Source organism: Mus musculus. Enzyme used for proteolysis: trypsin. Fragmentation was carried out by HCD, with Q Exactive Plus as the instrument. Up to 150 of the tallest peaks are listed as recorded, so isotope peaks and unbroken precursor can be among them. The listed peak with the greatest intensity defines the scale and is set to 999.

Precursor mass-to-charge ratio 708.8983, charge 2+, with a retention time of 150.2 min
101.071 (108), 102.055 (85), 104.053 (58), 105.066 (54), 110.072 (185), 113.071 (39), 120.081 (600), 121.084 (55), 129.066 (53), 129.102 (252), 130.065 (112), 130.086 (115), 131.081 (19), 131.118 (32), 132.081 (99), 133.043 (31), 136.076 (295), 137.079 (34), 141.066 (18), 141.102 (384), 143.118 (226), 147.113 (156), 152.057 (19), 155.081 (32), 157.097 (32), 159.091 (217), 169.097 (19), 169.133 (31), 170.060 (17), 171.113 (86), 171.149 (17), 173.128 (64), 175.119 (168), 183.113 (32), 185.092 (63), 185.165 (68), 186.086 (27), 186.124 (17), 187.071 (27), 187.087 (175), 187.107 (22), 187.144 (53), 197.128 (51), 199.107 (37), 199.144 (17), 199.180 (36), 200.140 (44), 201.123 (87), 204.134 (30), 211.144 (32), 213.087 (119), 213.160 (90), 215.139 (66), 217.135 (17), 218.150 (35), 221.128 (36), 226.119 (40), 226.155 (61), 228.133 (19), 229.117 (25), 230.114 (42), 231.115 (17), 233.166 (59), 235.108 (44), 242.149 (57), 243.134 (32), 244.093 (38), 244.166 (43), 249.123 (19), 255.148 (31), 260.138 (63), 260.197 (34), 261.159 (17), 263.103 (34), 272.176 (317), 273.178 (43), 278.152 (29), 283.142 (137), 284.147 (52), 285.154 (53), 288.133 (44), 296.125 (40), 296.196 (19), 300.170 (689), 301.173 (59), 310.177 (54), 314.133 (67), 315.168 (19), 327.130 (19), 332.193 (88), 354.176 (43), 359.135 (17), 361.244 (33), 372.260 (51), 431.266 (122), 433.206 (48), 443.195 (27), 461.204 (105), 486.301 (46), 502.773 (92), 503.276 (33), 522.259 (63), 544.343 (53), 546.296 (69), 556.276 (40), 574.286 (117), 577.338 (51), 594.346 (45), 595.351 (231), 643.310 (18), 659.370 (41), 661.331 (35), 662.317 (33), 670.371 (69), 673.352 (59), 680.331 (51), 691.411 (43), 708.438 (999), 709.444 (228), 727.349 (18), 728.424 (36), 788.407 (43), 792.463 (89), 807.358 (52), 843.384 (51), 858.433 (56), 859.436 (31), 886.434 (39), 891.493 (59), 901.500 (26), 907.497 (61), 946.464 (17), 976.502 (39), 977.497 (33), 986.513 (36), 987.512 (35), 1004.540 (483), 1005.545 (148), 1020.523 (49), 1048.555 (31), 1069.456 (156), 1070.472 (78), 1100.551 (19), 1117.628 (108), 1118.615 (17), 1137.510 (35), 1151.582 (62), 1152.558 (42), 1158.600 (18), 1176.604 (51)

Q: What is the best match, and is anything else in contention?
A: LWLPDTFIVNAK
Confidence: confident

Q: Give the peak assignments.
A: 300.170 b2, 120.081 immonium F, 1004.540 y9, 272.176 a2, 129.102 y1-H2O, 159.091 immonium W, 147.113 y1, 1005.545 y9 iso1, 431.266 y4, 574.286 internal-PDTFI, 130.086 y1-NH3, 1117.628 y10, 461.204 internal-PDTF, 502.773 y9^2, 792.463 y7, 332.193 y3, 201.123 y2-NH3, 314.133 internal-PDT, 907.497 y8, 301.173 b2 iso1, 673.352 internal-PDTFIV, 121.084 immonium F iso1, 544.343 y5, 285.154 internal-VNA, 200.140 y2-H2O, 273.178 a2 iso1, 691.411 y6, 296.125 internal-PDT-H2O, 218.150 y2, 503.276 y9^2 iso1, 315.168 y3-NH3

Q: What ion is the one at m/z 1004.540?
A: It is y9 at m/z 1004.540: the last 9 residues (PDTFIVNAK), charge 1+.

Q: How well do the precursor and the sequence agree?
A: A theoretical m/z of 708.8979 puts the error at +0.5 ppm.